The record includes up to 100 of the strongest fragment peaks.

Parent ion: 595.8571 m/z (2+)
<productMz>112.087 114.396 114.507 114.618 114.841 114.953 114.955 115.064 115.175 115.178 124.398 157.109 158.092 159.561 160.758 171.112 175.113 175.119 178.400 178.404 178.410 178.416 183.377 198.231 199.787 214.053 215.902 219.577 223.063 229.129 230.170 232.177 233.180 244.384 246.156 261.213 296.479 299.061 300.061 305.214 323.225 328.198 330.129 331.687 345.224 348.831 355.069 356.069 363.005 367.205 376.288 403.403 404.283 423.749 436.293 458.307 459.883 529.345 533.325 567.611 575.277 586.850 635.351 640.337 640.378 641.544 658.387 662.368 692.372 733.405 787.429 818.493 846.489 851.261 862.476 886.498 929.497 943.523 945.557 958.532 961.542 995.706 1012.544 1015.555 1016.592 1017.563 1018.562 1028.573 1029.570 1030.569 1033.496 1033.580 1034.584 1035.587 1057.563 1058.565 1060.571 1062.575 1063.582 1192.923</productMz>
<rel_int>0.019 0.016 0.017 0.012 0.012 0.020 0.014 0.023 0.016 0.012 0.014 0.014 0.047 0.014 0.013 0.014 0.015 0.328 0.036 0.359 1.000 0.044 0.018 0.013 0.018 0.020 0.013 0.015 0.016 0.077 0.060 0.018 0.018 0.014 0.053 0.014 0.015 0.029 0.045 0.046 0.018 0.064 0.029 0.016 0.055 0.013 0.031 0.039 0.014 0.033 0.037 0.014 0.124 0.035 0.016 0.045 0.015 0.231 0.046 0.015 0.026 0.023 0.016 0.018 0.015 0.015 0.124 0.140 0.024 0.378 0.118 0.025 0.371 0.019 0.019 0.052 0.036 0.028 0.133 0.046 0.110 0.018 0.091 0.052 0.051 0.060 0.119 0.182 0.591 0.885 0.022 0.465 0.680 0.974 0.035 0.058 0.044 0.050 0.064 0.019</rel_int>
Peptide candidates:
  [TMTpro]-VEEAIVAR	99%
Elemental formula: C46[13C]7H92N12[15N]2O16
Calculated monoisotopic mass: 1189.6991 Da
Error: +0.4 ppm
Share of listed intensity explained: 27%
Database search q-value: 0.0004
Neutral mass: 1189.700 Da
Annotation: 175.119 = y1, 246.156 = y2, 345.224 = y3, 458.307 = y4, 529.345 = y5, 658.387 = y6, 787.429 = y7, 404.283 = b1, 533.325 = b2, 662.368 = b3, 733.405 = b4, 846.489 = b5, 945.557 = b6, 1016.592 = b7, 157.109 = y1-18, 158.092 = y1-17, 229.129 = y2-17, 328.198 = y3-17, 640.378 = y6-18, 376.288 = a1, 818.493 = a5, 586.850 = precursor-18^2+, 330.129 = int(EEA), 112.087 = imm(R-17), 305.214 = cleaved tag

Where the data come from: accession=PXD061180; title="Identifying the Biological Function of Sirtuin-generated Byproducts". Sample from Homo sapiens. Sample details: strain: HCT116; material: cell lysate; extract: soluble fraction after 48-58 °C heat gradient; multiplexed treatments: water control, O-acetyl-ADP-ribose, ADP-ribose, nicotinamide, NAD, AMP (1 mM each). The proteins underwent trypsin digestion. These are HCD spectra acquired on Orbitrap Fusion Lumos.